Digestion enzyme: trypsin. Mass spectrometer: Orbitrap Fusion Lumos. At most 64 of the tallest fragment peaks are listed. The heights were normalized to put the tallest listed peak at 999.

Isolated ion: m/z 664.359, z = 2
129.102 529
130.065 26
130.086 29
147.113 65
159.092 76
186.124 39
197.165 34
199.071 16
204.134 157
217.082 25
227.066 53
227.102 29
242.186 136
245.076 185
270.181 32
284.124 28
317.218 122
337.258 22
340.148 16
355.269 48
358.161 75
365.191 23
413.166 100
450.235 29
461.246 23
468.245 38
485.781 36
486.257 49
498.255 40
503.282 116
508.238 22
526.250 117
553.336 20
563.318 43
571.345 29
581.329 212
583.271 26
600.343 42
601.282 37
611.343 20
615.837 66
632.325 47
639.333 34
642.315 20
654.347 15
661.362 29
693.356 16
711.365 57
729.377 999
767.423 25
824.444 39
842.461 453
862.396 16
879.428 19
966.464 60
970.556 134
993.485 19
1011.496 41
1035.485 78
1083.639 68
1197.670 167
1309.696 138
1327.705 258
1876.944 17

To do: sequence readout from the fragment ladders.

Neutral mass 1326.703 Da (precursor m/z 664.359, 2+).

y ladder from the C-terminus, baseline water + proton = 19.018:
y1 147.113: +128.095 = K
y2 204.134: +57.021 = G
y3 317.218: +113.084 = L/I
y? 503.282: +186.064 = a gap that may be W, or A + D, or E + G (this step gives no order)
y? 632.325: +129.043 = E
y? 729.377: +97.052 = P
y? 842.461: +113.084 = L/I
y? 970.556: +128.095 = K
y? 1083.639: +113.083 = L/I
From the last y ion to the whole peptide (MH+): 244.07 = a gap that may be D + E, or M(+15.99) + P (this step gives no order)

b ladder from the N-terminus, baseline proton = 1.007:
b2 245.076: +244.069 = a gap that may be D + E, or M(+15.99) + P (this step gives no order)
b3 358.161: +113.085 = L/I
b4 486.257: +128.096 = K
b? 1011.496: +525.239 = residues left unassigned
Remaining mass between the last b ion and MH+ - H2O: 298.20 = residues left unassigned

So far the sequence reads (244.069 Da)LKLPE(186.064 Da)LGK, with masses in place of the unread parts. L stands for leucine or isoleucine, which have the same mass.

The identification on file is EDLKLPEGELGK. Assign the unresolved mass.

- ED: calculated 244.070, observed 244.069
- GE: calculated 186.064, observed 186.064
Whole peptide: calculated 1326.703 Da, measured 1326.703.

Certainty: almost certain, 99%
Fragment matches: {"y1-18": 129.102, "y1-17": 130.086, "y1": 147.113, "y2-18": 186.124, "y2": 204.134, "a2": 217.082, "b2-18": 227.066, "internal-PE": 227.102, "internal-LK": 242.186, "b2": 245.076, "internal-PEG": 284.124, "y3": 317.218, "b3-18": 340.148, "internal-LKL": 355.269, "b3": 358.161, "y7(2+)": 365.191, "internal-PEGE": 413.166, "b4-18": 468.245, "y9(2+)": 485.781, "b4": 486.257, "y5": 503.282, "internal-PEGEL": 526.250, "b5-18": 581.329, "internal-PEGELG": 583.271, "y6": 632.325, "y7-18": 711.365, "y7": 729.377, "y8-18": 824.444, "y8": 842.461, "y9": 970.556, "b9-18": 993.485, "b9": 1011.496, "y10": 1083.639, "precursor": 1327.705}